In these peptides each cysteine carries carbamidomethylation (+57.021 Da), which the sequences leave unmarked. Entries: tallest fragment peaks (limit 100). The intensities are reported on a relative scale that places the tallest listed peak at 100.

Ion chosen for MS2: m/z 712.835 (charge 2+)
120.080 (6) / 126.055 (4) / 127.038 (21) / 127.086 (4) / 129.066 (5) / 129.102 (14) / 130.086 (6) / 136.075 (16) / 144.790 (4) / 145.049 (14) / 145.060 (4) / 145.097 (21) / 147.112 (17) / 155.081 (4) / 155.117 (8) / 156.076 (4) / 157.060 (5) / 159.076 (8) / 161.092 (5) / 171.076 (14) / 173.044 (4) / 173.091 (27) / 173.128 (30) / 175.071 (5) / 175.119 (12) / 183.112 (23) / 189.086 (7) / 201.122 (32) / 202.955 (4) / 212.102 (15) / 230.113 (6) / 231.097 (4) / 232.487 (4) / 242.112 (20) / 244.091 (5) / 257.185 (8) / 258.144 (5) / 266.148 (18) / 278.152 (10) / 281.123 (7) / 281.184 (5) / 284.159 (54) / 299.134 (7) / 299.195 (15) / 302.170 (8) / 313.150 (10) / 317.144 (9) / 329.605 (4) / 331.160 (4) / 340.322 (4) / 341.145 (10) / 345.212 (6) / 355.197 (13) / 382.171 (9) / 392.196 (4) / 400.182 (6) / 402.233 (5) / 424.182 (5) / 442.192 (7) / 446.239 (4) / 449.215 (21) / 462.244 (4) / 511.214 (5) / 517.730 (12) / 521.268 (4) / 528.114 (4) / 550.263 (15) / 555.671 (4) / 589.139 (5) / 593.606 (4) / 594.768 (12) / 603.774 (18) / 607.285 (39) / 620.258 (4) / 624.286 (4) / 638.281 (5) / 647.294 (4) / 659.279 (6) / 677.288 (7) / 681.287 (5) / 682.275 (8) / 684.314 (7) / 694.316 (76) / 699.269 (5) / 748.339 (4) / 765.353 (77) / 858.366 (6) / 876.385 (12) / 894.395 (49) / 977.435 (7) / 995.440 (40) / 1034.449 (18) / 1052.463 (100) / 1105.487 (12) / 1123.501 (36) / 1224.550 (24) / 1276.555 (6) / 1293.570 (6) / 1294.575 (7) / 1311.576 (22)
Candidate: ISTAGTEASGTGNMK (almost certain)
Modified residues: none
Formula: C56H97N17O24S
Monoisotopic mass: 1423.6613 Da
Backbone bonds with an ion: 14 of 14
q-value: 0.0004
Neutral mass: 1423.655 Da
Cleavage: one end was not made by the enzyme
Order not shown by the fragments: none
Fragment assignments:
- internal-AG, 129.066
- y1-H2O, 129.102
- y1-NH3, 130.086
- internal-SG, 145.060
- internal-TA-CO, 145.097
- y1, 147.112
- internal-TA-H2O, 155.081
- internal-GT, 159.076
- internal-ST-CO, 161.092
- internal-ST-H2O, 171.076
- internal-TA, 173.091
- a2, 173.128
- b2-H2O, 183.112
- internal-ST, 189.086
- b2, 201.122
- internal-TAG-H2O, 212.102
- internal-TAG, 230.113
- internal-TE, 231.097
- y2, 278.152
- b3-H2O, 284.159
- b3, 302.170
- internal-STAG, 317.144
- internal-TAGT, 331.160
- b4-H2O, 355.197
- y3, 392.196
- y4, 449.215
- y11-H2O(2+), 517.730
- y5, 550.263
- y13-H2O(2+), 603.774
- y6, 607.285
- y14-H2O(2+), 647.294
- y7-NH3, 677.288
- y7, 694.316
- y8, 765.353
- y9-H2O, 876.385
- y9, 894.395
- y10-H2O, 977.435
- y10, 995.440
- y11-H2O, 1034.449
- y11, 1052.463
- y12-H2O, 1105.487
- y12, 1123.501
- y13, 1224.550
- y14-H2O, 1293.570
- y14-H2O isotope, 1294.575
- y14, 1311.576

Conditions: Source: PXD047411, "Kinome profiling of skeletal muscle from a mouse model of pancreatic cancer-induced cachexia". The sample was sourced from Mus musculus. Sample details: strain: C57BL/6J; material: quadriceps muscle; extract: multiplexed kinase inhibitor bead enrichment. For digestion, trypsin was used. Mass spectrometer Q Exactive HF, fragmentation HCD.